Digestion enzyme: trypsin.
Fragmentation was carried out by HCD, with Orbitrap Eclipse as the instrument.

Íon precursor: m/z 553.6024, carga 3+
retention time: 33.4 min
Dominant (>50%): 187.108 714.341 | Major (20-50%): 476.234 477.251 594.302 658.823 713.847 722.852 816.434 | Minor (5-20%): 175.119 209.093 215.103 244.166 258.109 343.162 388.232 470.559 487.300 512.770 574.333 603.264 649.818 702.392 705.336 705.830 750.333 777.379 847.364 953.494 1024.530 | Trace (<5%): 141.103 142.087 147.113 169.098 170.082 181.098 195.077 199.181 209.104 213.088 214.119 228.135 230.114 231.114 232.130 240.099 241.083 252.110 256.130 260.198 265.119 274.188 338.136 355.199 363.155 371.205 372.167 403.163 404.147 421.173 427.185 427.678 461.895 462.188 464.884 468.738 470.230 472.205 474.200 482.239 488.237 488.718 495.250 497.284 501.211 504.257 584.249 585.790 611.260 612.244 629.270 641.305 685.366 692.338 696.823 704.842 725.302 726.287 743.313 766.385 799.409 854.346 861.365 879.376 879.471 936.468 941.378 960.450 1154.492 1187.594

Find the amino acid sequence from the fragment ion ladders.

The precursor is at m/z 553.6024, its charge is 3+, and its neutral mass is 1657.785 Da.

y series read C-terminus first; origin at water plus a proton (19.018):
y1 175.119: +156.101 = R
y2 274.188: +99.069 = V
y3 388.232: +114.044 = N
y4 487.300: +99.068 = V
y5 574.333: +87.033 = S
y6 702.392: +128.059 = Q
y7 816.434: +114.042 = N
y8 953.494: +137.060 = H
y9 1024.530: +71.036 = A
y10 1187.594: +163.064 = Y
MH+ - last y ion: 471.20 = unidentified residues

b ions in order from the N-terminus, measured from a proton (1.007):
b2 215.103: +214.096 = a gap that could be D + V
b3 343.162: +128.059 = Q
b4 472.205: +129.043 = E

Sequence with mass gaps: [gap 214.096]QEYAHNQSVNVR.

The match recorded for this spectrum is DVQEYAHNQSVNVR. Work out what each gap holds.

- DV: calculated 214.095, observed 214.096
The whole peptide comes to 1657.781 Da, against 1657.785 measured.

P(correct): 0.99
Peak annotations:
| m/z | ion |
|---|---|
| 175.12 | y1 |
| 187.11 | a2 |
| 209.10 | internal AH |
| 214.12 | internal VN |
| 215.10 | b2 |
| 228.14 | internal VQ |
| 230.11 | internal QE-CO |
| 240.10 | internal QE-H2O |
| 252.11 | internal HN |
| 258.11 | internal QE |
| 274.19 | y2 |
| 343.16 | b3 |
| 371.21 | y3-NH3 |
| 372.17 | internal YAH |
| 388.23 | y3 |
| 403.16 | internal QEY-H2O |
| 421.17 | internal QEY |
| 468.74 | y8-NH3 2+ |
| 472.21 | b4 |
| 477.25 | y8 2+ |
| 482.24 | y12 3+ |
| 487.30 | y4 |
| 501.21 | internal EYAH |
| 504.26 | y9-NH3 2+ |
| 512.77 | y9 2+ |
| 574.33 | y5 |
| 585.79 | y10-NH3 2+ |
| 594.30 | y10 2+ |
| 649.82 | y11-H2O 2+ |
| 658.82 | y11 2+ |
| 685.37 | y6-NH3 |
| 702.39 | y6 |
| 713.85 | y12-H2O 2+ |
| 714.34 | y12-NH3 2+ |
| 722.85 | y12 2+ |
| 799.41 | y7-NH3 |
| 816.43 | y7 |
| 936.47 | y8-NH3 |
| 953.49 | y8 |
| 1024.53 | y9 |
| 1154.49 | b10-H2O |
| 1187.59 | y10 |
Further peaks fit a co-eluting peptide: EPEFDDEPK (2+), giving y1 147.11, y2 244.17, y4 488.24, y5 603.26, y6 750.33, y7 879.38